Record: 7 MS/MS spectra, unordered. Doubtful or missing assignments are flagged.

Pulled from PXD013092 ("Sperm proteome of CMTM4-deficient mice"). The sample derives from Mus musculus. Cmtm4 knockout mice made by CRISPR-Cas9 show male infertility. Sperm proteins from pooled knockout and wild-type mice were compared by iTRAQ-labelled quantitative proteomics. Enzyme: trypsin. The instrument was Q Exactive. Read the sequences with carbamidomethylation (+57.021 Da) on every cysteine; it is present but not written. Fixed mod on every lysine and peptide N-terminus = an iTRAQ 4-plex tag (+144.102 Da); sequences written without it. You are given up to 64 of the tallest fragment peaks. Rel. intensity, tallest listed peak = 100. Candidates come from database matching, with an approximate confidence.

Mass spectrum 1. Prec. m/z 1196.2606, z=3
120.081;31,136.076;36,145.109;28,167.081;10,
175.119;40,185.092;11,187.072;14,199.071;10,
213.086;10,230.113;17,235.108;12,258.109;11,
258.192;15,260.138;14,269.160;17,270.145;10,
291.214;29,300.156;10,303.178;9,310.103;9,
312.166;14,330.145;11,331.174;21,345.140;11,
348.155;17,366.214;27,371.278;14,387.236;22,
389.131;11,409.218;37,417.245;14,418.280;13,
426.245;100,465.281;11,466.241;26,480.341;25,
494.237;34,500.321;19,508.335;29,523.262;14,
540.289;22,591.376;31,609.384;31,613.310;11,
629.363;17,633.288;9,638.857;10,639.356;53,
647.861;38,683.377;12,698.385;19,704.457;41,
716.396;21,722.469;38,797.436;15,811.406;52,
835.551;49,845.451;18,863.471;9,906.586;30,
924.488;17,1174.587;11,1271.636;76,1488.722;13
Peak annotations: 426.245 y4, 1271.636 y12, 639.356 y6, 811.406 y8, 835.551 b6, 704.457 b5-H2O, 175.119 y1, 647.861 b11++, 722.469 b5, 409.218 y4-NH3, 136.076 imm. Y, 120.081 imm. F, 591.376 b4-H2O, 609.384 b4, 906.586 b7, 508.335 b3, 145.109 tag ion, 480.341 a3, 540.289 y5, 230.113 internal TQ, 924.488 y9, 348.155 internal PSY, 797.436 b14++, 258.192 b1, 187.072 internal GE, 371.278 b2, 312.166 y3-NH3, 523.262 y5-NH3, 418.280 b6++, 683.377 b12++, 345.140 internal QES, 330.145 internal PSY-H2O, 389.131 internal SGED, 185.092 internal PS, 1174.587 y11, 258.109 internal QE, 465.281 internal LHTL, 167.081 internal PS-H2O, 300.156 internal DAL, 638.857 b11-H2O++, 633.288 internal PSYIGD
First choice: ILHTLLASGEDALDFTQESEPSYIGDVNPPGR via the M+1 peak - low; or ILHTLLASGEDALDFTQ[+0.9840]ESEPSYIGDVNPPGR - very low
The 1 Da shift has two readings: isotope or deamidation.
Organism: Mus musculus
Measured neutral mass: 3585.760 Da (M+1 peak)

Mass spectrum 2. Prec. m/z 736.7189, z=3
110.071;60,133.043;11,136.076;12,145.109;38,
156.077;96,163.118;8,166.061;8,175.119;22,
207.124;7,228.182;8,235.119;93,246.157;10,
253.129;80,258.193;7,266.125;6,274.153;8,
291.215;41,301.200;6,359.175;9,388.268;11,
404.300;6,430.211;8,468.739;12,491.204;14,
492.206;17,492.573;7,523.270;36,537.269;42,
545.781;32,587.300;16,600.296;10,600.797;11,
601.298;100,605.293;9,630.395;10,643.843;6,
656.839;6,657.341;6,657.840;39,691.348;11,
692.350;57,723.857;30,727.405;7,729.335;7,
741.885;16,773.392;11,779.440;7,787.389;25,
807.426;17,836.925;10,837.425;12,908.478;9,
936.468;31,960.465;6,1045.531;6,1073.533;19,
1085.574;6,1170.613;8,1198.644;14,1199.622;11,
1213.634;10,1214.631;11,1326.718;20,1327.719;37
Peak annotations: 601.298 b7++, 156.077 y1, 235.119 y2-H2O, 253.129 y2, 110.071 imm. H, 537.269 b6++, 657.840 b8++, 145.109 tag ion, 936.468 b5, 787.389 b10++, 1073.533 b6, 807.426 b4, 837.425 b11++ isotope, 468.739 b5++, 133.043 imm. C(cam), 836.925 b11++, 359.175 internal CVV, 908.478 a5, 430.211 internal CVVA, 729.335 b9-NH3++, 266.125 internal HQ, 1045.531 a6
First choice: KTCEEHQLCVVAVLPH - high
Chemical formula: C90[13C]6H158N26[15N]2O27S2
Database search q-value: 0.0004
Organism: Mus musculus
Measured neutral mass: 2207.135 Da

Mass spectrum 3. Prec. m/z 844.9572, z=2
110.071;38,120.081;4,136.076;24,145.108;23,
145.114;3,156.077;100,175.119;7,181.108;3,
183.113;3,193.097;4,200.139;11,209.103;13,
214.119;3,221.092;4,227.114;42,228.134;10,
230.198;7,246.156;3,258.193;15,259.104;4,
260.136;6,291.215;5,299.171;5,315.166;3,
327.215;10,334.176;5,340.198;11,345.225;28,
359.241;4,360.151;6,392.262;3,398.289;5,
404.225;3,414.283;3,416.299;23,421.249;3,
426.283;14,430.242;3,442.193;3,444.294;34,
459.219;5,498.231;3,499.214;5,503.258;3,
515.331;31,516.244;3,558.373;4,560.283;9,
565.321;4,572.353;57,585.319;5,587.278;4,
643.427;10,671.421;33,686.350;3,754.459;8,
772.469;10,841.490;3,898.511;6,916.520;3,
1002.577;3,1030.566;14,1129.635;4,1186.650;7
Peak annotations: 156.077 y1, 572.353 b5, 227.114 y2, 110.071 imm. H, 444.294 b3, 671.421 b6, 515.331 b4, 345.225 b2, 136.076 imm. Y, 145.108 tag ion, 416.299 a3, 258.193 b1, 426.283 b3-H2O, 1030.566 b10, 209.103 y2-H2O, 340.198 y3, 643.427 a6, 772.469 b7, 228.134 internal VAG, 327.215 b2-H2O, 560.283 y5, 754.459 b7-H2O, 230.198 a1, 1186.650 b12, 360.151 internal TSGN, 898.511 b9-H2O, 334.176 internal GYL, 221.092 internal GY, 259.104 internal SGN, 1129.635 b11, 193.097 internal GY-CO, 503.258 y4, 916.520 b9, 214.119 internal NV, 841.490 b8-H2O, 1002.577 a10, 315.166 internal SVAG
First choice: ISVAGVTSGNVGYLAH - high
Chemical formula: C72[13C]3H121N20[15N]O23
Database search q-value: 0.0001
Organism: Mus musculus
Measured neutral mass: 1687.900 Da

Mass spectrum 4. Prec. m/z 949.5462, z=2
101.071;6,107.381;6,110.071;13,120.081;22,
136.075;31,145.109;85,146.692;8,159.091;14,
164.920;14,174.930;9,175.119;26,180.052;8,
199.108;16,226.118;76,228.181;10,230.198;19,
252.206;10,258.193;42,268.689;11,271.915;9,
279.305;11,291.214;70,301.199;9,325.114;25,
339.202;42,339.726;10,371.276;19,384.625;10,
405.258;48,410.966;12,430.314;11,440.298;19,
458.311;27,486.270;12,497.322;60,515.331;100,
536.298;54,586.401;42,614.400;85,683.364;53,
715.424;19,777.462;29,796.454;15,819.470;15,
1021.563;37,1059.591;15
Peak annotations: 515.331 b4, 614.400 b5, 145.109 tag ion, 226.118 internal PQ, 291.214 y1, 497.322 b4-H2O, 536.298 y3, 683.364 y4, 405.258 y2, 258.193 b1, 586.401 a5, 339.202 internal PQI, 1021.563 y7, 136.075 imm. Y, 777.462 b6, 458.311 b3, 120.081 imm. F, 371.276 b2, 440.298 b3-H2O, 230.198 a1, 796.454 y5, 486.270 internal PQIF, 430.314 a3, 101.071 imm. Q
First choice: LLSGVYVPQIFMNK via the M+1 peak - high
Chemical formula: C84[13C]6H145N19[15N]2O21S
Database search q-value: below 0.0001
Organism: Mus musculus
Measured neutral mass: 1897.078 Da (M+1 peak)

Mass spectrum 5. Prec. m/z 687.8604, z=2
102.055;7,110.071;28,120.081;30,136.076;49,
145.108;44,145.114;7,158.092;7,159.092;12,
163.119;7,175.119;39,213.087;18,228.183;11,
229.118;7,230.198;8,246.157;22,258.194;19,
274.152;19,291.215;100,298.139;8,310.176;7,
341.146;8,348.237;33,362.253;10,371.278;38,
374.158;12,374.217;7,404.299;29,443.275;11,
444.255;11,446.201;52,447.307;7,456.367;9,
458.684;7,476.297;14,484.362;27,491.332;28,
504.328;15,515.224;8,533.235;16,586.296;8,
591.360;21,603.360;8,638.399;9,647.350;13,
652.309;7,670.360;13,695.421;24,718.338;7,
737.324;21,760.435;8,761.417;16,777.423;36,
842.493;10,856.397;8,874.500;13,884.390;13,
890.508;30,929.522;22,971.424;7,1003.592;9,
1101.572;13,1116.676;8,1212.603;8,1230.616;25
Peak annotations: 291.215 y1, 446.201 b3, 145.108 tag ion, 120.081 imm. F, 404.299 y2, 491.332 y3, 695.421 y5, 929.522 y7, 246.157 a1, 737.324 b6, 274.152 b1, 533.235 b4, 1101.572 y9, 884.390 b7, 842.493 y6, 638.399 y4, 856.397 a7, 515.224 b4-H2O, 971.424 b8, 102.055 imm. E
First choice: EGN[+0.9840]SFGFSLK - high
Chemical formula: C57[13C]6H95N13[15N]2O19
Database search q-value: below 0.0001
Organism: Mus musculus
Measured neutral mass: 1373.706 Da

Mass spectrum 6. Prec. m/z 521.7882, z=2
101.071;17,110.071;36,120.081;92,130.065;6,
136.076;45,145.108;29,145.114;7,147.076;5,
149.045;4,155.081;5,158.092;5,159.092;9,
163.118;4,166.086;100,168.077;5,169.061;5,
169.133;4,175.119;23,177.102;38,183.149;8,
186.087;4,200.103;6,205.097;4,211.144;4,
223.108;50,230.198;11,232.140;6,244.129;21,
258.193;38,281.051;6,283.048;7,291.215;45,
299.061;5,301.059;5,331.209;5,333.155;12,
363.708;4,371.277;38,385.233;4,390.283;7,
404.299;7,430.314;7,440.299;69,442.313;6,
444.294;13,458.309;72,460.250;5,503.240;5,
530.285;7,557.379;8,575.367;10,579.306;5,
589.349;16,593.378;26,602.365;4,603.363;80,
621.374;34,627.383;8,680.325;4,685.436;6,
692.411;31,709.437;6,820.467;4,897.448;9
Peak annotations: 166.086 y1, 120.081 imm. F, 603.363 b4-H2O, 458.309 b3, 440.299 b3-H2O, 223.108 y2, 136.076 imm. Y, 258.193 b1, 371.277 b2, 621.374 b4, 692.411 b5, 145.108 tag ion, 593.378 a4, 101.071 imm. Q, 333.155 y3-H2O, 230.198 a1, 430.314 a3, 200.103 internal AQ, 158.092 internal QG-CO, 205.097 y2-H2O, 186.087 internal QG, 820.467 b6
First choice: IISYAQGF - high
Chemical formula: C47[13C]3H75N10[15N]O13
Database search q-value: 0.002
Organism: Mus musculus
Measured neutral mass: 1041.562 Da

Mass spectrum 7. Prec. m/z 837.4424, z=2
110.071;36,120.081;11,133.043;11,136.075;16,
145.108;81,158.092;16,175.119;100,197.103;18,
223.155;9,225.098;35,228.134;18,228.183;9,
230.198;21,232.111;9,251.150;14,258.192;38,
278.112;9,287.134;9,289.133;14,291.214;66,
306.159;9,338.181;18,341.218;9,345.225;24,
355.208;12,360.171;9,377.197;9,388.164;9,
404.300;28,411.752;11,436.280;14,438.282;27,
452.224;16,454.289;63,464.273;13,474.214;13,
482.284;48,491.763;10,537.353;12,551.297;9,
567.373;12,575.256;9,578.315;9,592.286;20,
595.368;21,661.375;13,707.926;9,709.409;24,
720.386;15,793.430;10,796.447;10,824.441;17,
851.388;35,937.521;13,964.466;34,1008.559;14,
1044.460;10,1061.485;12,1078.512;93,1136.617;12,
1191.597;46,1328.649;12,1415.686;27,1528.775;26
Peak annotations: 175.119 y1, 1078.512 y9, 145.108 tag ion, 454.289 a3, 482.284 b3, 1191.597 y10, 258.192 b1, 110.071 imm. H, 225.098 internal SH, 851.388 y7, 964.466 y8, 1415.686 y12, 709.409 b5, 345.225 b2, 230.198 a1, 595.368 b4, 592.286 y5, 197.103 internal SH-CO, 228.134 internal LN, 338.181 internal SHL, 158.092 y1-NH3, 452.224 internal SHLN, 251.150 internal HL, 289.133 y2-NH3, 474.214 y4-NH3, 464.273 b3-H2O, 1061.485 y9-NH3, 567.373 a4, 1328.649 y11, 411.752 b6++, 133.043 imm. C(cam), 491.763 b7++, 341.218 internal LNL, 360.171 y3-NH3, 223.155 internal HL-CO, 388.164 internal NLC, 575.256 y5-NH3, 377.197 y3, 306.159 y2, 287.134 internal TNA
First choice: LSHLNLCVTNAMR via the M+1 peak - high
Chemical formula: C67[13C]3H121N22[15N]O20S2
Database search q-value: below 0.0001
Organism: Mus musculus
Measured neutral mass: 1672.870 Da (M+1 peak)